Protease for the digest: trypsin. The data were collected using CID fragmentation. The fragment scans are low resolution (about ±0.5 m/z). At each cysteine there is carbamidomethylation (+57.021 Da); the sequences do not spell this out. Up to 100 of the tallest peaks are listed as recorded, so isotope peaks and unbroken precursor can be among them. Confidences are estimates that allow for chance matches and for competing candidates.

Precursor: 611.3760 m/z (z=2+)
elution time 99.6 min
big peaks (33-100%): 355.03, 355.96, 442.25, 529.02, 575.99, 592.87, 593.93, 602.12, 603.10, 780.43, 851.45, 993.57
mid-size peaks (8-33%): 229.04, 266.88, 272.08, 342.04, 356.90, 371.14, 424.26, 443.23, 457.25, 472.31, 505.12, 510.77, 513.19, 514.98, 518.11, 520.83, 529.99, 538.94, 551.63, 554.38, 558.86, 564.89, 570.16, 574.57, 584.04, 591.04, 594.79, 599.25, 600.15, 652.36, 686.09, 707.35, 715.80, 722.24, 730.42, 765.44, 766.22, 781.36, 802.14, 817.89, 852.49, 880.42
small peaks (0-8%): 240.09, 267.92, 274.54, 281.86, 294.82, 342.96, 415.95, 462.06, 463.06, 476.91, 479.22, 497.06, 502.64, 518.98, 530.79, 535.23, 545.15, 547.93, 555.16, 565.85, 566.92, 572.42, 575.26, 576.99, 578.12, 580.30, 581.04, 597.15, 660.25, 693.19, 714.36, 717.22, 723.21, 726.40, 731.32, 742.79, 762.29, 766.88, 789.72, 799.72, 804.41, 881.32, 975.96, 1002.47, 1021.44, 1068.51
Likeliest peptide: SALVAPLLDLPL
Confidence in the match: 99%
Mods: none | Chemical formula: C58H100N12O16 | Matched intensity: 33% | Cleavages seen: 7 of 11 | Neutral mass: 1220.737 Da
Ions assigned: y2 (229.04), b3 (272.08), y3 (342.04), b4 (371.14), b5-18 (424.26), b5 (442.25), b5 isotope (443.23), y4 (457.25), y5 (570.16), precursor-18(2+) (602.12), b7 (652.36), b8 (765.44), y7 (780.43), y7 isotope (781.36), y8 (851.45), y8 isotope (852.49), b9 (880.42), b9 isotope (881.32), b10 (993.57)